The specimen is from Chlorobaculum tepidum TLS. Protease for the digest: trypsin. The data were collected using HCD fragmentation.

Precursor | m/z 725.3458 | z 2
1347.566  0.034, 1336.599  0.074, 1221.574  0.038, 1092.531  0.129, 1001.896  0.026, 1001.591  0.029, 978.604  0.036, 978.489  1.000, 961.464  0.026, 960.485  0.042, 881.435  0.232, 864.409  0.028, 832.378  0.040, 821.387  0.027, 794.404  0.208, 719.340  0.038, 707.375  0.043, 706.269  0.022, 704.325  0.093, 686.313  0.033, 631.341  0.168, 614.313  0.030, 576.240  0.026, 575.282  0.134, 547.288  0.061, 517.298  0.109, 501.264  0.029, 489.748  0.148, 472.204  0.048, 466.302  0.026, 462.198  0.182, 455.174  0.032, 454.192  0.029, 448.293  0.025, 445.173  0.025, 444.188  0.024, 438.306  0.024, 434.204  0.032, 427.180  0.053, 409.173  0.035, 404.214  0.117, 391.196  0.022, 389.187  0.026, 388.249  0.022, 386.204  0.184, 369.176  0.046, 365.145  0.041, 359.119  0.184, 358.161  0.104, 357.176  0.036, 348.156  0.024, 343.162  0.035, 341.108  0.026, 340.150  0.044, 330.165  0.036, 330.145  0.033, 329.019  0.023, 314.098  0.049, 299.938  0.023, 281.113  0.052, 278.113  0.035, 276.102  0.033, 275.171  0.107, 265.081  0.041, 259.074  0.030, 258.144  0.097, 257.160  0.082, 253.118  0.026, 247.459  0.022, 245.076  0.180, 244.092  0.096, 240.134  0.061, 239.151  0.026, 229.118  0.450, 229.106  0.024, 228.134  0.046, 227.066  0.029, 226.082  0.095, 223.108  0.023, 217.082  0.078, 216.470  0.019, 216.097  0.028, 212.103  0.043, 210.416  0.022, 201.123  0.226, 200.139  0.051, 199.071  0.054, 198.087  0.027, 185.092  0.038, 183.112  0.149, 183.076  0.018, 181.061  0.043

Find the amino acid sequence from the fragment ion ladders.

For the precursor at m/z 725.3458 in charge state 2+, the neutral mass is 1448.677 Da.

Starting from water plus a proton (19.018), the y series reads from the C-terminus:
y2 275.171: +256.153 = maybe K + Q; order not shown
y3 404.214: +129.043 = E
y4 517.298: +113.084 = L/I
y5 631.341: +114.043 = N
y6 794.404: +163.063 = Y
y7 881.435: +87.031 = S
y8 978.489: +97.054 = P
y9 1092.531: +114.042 = N
y10 1221.574: +129.043 = E
y11 1336.599: +115.025 = D
From the final y ion to the whole peptide (MH+): 113.09 = L/I

The b-ion series, read from the N-terminus, with a start of 1.007 (one proton):
b2 229.118: +228.111 = maybe D + L/I, or E + V, or M + P; order not shown
b3 358.161: +129.043 = E
b4 472.204: +114.043 = N

Result: LDENPSYNLE<256.153>, incomplete where a mass is shown. Mass does not tell L from I, so L stands for either.

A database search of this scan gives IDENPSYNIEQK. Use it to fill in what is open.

- QK: calculated 256.154, observed 256.153
The whole peptide comes to 1448.678 Da, against 1448.677 measured.

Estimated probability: 0.99
Annotation:
mz,ion
185.092,int. PS
200.139,int. NI-CO
201.123,a2
212.103,int. NP
216.097,int. EN-CO
217.082,int. DE-CO
226.082,int. EN-H2O
227.066,int. DE-H2O
228.134,int. NI
229.118,b2
244.092,int. EN
245.076,int. DE
257.160,y2-H2O
258.144,y2-NH3
275.171,y2
278.113,int. YN
330.145,int. PSY-H2O
330.165,a3
340.150,b3-H2O
341.108,int. DEN-H2O
348.156,int. PSY
357.176,int. NIE
358.161,b3
359.119,int. DEN
365.145,int. SYN
386.204,y3-H2O
391.196,int. YNI
404.214,y3
454.192,b4-H2O
455.174,b4-NH3
462.198,int. NPSY
472.204,b4
489.748,y8^2
517.298,y4
575.282,int. PSYNI
614.313,y5-NH3
631.341,y5
704.325,int. PSYNIE
794.404,y6
864.409,y7-NH3
881.435,y7
960.485,y8-H2O
961.464,y8-NH3
978.489,y8
1092.531,y9
1221.574,y10
1336.599,y11